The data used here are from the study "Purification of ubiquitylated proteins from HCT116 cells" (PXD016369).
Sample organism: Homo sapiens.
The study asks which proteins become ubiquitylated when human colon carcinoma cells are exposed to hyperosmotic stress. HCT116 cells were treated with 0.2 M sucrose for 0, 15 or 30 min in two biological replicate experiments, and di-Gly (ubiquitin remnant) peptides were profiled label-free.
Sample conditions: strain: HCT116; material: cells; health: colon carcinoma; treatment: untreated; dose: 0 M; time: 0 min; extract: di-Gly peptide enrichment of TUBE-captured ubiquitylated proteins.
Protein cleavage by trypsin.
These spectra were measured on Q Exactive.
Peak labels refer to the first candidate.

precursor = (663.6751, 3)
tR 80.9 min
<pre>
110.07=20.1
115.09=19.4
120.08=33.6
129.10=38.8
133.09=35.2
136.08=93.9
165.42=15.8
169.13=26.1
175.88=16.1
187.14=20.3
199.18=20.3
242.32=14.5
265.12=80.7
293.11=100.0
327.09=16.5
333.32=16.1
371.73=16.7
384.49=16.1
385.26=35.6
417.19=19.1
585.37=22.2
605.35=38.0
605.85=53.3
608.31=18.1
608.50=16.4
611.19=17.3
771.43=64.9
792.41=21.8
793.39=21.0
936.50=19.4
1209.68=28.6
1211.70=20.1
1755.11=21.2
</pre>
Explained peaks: b2 = 293.11, imm Y = 136.08, a2 = 265.12, y7 = 771.43, y10^2 = 605.35, y3 = 385.26, y10 = 1209.68, y5 = 585.37, y14^2 = 792.41
Candidate: YEIMDGAPVK[+114.0429]GESIPIR [0.90]
Molecular formula: C87H141N23O28S; Monoisotopic mass: 1988.0037 Da; Precursor mass error: -0.1 ppm; Explained intensity: 48%; Backbone bonds with an ion: 6 of 16; Protein: Vacuolar protein sorting-associated protein 26A (VPS26A, O75436); Organism: Homo sapiens; Observed mass: 1988.003 Da; Order not fixed by the main ion series: Y1-E2, M4-A7, P8-K10, G11-E12, S13-I14, P15-R17